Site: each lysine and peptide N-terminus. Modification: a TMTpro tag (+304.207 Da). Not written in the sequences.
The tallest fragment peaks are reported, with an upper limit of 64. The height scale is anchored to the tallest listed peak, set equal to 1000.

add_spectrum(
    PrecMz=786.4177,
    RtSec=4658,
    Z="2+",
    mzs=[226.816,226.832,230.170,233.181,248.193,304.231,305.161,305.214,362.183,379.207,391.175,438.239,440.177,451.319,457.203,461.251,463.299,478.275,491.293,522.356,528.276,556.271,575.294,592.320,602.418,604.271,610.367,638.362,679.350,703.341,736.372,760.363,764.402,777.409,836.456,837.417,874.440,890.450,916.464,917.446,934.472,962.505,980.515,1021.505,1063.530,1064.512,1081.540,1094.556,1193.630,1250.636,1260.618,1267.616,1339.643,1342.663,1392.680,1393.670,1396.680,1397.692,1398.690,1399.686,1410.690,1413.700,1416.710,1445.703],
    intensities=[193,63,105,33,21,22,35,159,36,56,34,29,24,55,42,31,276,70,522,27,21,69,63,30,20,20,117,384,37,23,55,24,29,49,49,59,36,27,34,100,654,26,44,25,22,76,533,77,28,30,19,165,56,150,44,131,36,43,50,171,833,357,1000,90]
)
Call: WFPTGSNVGFR 99%
Precursor error: -0.5 ppm
Share of listed intensity explained: 49%
Cleavages seen: 9 of 10
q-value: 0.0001
Protein match: Outer membrane protein beta-barrel domain-containing protein (Bd2422, Q6MKH1)
Residues: 177-187
Organism: Bdellovibrio bacteriovorus
Stretches of unproven order: F10-R11
Fragment matches: 934.472 (y9) | 1081.540 (y10) | 491.293 (b1) | 638.362 (b2) | 463.299 (a1) | 305.214 (tag ion) | 610.367 (a2) | 917.446 (y9-NH3) | 1094.556 (b7) | 1064.512 (y10-NH3) | 478.275 (y4) | 556.271 (internal PTGSNV) | 575.294 (y5-NH3) | 837.417 (y8) | 379.207 (y3) | 736.372 (y7) | 836.456 (b4) | 777.409 (prec-H2O²⁺) | 980.515 (b6) | 457.203 (internal PTGSN) | 679.350 (y6) | 362.183 (y3-NH3) | 305.161 (y2-NH3) | 916.464 (y9-H2O) | 461.251 (y4-NH3) | 592.320 (y5) | 1250.636 (b9) | 1193.630 (b8) | 962.505 (b6-H2O) | 1063.530 (y10-H2O)

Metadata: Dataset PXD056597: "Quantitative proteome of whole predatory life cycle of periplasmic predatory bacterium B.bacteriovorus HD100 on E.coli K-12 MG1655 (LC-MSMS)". The sample was taken from Bdellovibrio bacteriovorus HD100. Sample details: strain: HD100 and K-12 MG1655; material: cell pellet; genotype: wild type; medium: Ca/HEPES buffer. The proteins were cleaved with trypsin. Acquisition was done on Orbitrap Fusion Lumos.